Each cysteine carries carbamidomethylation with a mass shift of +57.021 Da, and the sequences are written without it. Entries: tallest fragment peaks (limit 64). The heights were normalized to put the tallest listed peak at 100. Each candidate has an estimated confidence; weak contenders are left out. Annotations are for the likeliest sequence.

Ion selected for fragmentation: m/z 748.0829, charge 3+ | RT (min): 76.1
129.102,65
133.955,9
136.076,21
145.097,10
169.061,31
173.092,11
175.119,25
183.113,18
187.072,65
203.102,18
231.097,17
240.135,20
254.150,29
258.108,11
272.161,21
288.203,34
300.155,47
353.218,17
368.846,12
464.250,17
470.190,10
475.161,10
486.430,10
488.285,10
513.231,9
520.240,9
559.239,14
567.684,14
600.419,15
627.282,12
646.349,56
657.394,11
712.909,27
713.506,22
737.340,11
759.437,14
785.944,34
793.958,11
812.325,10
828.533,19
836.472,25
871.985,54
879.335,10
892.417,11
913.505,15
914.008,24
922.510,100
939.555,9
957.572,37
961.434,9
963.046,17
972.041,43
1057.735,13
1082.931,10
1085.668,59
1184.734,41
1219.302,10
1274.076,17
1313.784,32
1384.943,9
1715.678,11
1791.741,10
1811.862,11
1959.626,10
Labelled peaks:
- 145.097: TA-CO internal
- 169.061: b2-H2O+
- 173.092: TA internal
- 175.119: y1+
- 187.072: b2+
- 203.102: TE-CO internal
- 231.097: TE internal
- 258.108: EQ internal
- 272.161: a3+
- 288.203: y2+
- 300.155: b3+
- 600.419: y5+
- 657.394: y11++
- 712.909: y12-NH3++
- 713.506: y6+
- 785.944: y13++
- 828.533: y7+
- 836.472: y14++
- 871.985: y15++
- 913.505: y16-H2O++
- 914.008: y16-H2O++ M+1
- 922.510: y16++
- 939.555: y8-H2O+
- 957.572: y8+
- 963.046: y17-H2O++
- 972.041: y17++
- 1085.668: y9+
- 1184.734: y10+
- 1313.784: y11+
Possible sequences:
1. EGIVTATEQEVKEDIAKLLR - 0.99
Modified residues: none
Molecular formula: C97H168N26O34
Calculated mass: 2241.2216 Da
Precursor mass error: +2.3 ppm
Cleavages seen: 15 of 19

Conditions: In terms of species, the sample is from Homo sapiens. Protease used: trypsin. MS/MS fragmentation: HCD.